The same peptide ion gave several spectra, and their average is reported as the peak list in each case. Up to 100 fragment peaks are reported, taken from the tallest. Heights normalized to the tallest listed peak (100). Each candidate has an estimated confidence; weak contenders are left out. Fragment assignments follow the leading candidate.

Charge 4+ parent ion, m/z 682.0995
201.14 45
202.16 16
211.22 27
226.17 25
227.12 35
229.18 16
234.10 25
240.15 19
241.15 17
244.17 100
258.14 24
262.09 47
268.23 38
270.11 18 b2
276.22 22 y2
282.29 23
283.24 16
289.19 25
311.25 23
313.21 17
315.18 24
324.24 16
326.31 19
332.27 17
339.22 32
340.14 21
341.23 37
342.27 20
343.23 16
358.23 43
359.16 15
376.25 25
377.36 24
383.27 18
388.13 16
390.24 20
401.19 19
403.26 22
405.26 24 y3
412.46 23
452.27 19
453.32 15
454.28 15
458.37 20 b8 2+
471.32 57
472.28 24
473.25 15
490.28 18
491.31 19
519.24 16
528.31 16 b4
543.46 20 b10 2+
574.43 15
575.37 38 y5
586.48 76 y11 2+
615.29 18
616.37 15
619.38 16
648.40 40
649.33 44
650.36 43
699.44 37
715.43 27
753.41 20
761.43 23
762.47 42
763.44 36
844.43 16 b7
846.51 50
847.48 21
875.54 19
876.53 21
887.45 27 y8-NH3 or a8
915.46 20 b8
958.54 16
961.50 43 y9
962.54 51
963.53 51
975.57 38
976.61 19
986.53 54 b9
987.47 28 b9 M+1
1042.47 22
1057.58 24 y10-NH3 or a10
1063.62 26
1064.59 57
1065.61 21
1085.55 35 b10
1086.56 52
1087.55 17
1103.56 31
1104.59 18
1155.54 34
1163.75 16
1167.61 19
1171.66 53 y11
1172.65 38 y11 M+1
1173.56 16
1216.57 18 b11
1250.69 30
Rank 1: RLEEVGC(cam)AAVMPLGAPIGSNQGLETR [almost certain]
Mods: carbamidomethylation on C7 | Bond coverage: 12 of 25 | From protein: Thiazole synthase (thiG, P30139) | Position in protein: 139-164

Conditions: organism=Escherichia coli. Fragmentation was carried out by HCD. Expect fragment mass errors of up to 0.5 m/z.